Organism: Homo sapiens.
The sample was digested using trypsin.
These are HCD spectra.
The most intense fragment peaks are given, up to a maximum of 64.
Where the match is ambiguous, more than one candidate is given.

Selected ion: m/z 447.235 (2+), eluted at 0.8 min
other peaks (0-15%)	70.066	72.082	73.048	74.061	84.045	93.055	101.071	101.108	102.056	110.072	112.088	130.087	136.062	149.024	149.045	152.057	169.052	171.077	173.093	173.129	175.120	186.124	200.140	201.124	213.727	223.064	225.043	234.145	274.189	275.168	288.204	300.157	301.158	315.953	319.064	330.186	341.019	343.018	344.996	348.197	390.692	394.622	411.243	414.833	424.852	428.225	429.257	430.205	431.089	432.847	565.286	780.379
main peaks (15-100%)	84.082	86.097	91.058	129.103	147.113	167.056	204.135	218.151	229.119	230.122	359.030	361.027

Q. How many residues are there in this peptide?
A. Residues: 8.

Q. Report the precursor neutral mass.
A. By the relation M = (m/z − 1.00728) × 2, M is 892.455 Da.

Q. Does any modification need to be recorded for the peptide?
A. No, there is none to report.

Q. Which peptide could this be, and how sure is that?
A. ISQHSHGK
Confidence: confident

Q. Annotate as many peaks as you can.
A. 84.05 immonium Q-NH3 | 84.08 immonium K-NH3 | 86.10 immonium L/I | 101.07 immonium Q | 101.11 immonium K | 110.07 immonium H | 129.10 y1-H2O | 130.09 y1-NH3 | 147.11 y1 | 173.13 a2 | 186.12 y2-H2O | 201.12 b2 | 204.14 y2 | 390.69 y7++ | 428.23 y4 | 565.29 y5 | 780.38 y7

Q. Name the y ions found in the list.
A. y1, y2, y4, y5 and y7.